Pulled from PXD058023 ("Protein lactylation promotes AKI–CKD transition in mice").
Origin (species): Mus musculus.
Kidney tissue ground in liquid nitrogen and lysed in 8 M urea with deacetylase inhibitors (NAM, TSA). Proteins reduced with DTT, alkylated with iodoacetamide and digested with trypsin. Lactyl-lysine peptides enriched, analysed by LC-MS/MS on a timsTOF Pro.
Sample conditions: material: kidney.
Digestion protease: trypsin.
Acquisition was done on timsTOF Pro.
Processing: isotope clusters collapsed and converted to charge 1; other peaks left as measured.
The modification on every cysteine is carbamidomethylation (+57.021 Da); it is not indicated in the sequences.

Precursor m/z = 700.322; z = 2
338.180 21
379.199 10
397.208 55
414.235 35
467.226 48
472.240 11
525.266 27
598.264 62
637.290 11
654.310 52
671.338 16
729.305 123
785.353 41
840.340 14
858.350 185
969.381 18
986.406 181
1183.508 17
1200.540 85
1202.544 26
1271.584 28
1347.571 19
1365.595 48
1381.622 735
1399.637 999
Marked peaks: 338.180 is y2 +YR; 467.226 is y3 +E; 598.264 is y4 +M; 729.305 is y5 +M; 858.350 is y6 +E; 986.406 is y7 +Q; 1200.540 is y8 +K[hydroxyisobutyryl]; 1271.584 is y9 +A; 414.235 is b3 +QAK[hydroxyisobutyryl]; 671.338 is b5 +QE; 840.340 is y6-H2O; 969.381 is y7-NH3; 1183.508 is y8-NH3; 397.208 is b3-NH3; 525.266 is b4-NH3; 654.310 is b5-NH3; 785.353 is b6-NH3; 1399.637 is parent; 472.240 is internal K[hydroxyisobutyryl]QE
Suggested sequence: QAK[hydroxyisobutyryl]QEMMEYR - fairly confident
Molecular formula: C58H94N16O20S2
Explained intensity: 70%
Bonds covered: 8 of 9
Observed mass: 1398.629 Da
Stretches of unproven order: Y9-R10